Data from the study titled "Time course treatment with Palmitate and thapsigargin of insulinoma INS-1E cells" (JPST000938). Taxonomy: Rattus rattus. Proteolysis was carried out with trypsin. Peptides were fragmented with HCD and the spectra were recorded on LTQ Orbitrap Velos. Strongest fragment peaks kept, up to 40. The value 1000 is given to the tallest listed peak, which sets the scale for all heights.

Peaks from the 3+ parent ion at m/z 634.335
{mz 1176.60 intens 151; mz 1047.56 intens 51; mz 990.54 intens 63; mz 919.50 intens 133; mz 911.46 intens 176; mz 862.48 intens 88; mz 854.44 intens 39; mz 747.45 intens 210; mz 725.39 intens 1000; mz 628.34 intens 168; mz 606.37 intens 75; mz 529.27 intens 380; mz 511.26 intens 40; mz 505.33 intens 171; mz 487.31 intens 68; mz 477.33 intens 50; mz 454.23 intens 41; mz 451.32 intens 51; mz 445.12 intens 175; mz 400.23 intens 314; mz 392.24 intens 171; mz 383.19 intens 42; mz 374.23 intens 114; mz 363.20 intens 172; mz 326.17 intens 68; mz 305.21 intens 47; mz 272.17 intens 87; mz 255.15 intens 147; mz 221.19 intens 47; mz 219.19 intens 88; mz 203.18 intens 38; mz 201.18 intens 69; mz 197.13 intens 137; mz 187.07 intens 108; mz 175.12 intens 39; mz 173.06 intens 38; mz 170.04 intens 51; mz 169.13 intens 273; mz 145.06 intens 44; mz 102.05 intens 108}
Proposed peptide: [+304.2054]-SLELN[+0.9840]GAGEPVEGAPR (99%)
Molecular formula: C74[13C]7H133N22[15N]O29 | Monoisotopic mass: 1899.9845 Da | Intensity explained: 88% | Bonds covered: 13 of 15 | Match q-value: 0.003 | Order not shown by the fragments: E3-L4, G13-A14
Ion assignments: 725.39 y7 | 529.27 y5 | 400.23 y4 | 169.13 internal-PV-CO | 747.45 b4 | 911.46 y9 | 363.20 y7^2+ | 505.33 b2 | 392.24 b1 | 628.34 y6 | 1176.60 b9 | 255.15 y2-NH3 | 197.13 internal-PV | 919.50 b6 | 102.05 immonium E | 187.07 internal-GE | 862.48 b5 | 272.17 y2 | 606.37 a3 | 487.31 b2-H2O | 326.17 internal-EPV | 990.54 b7 | 1047.56 b8 | 477.33 a2 | 305.21 tag ion | 145.06 internal-N[+0.9840]G-CO | 383.19 internal-GEPV | 454.23 internal-PVEGA | 511.26 y5-H2O | 854.44 y8 | 175.12 y1 | 173.06 internal-N[+0.9840]G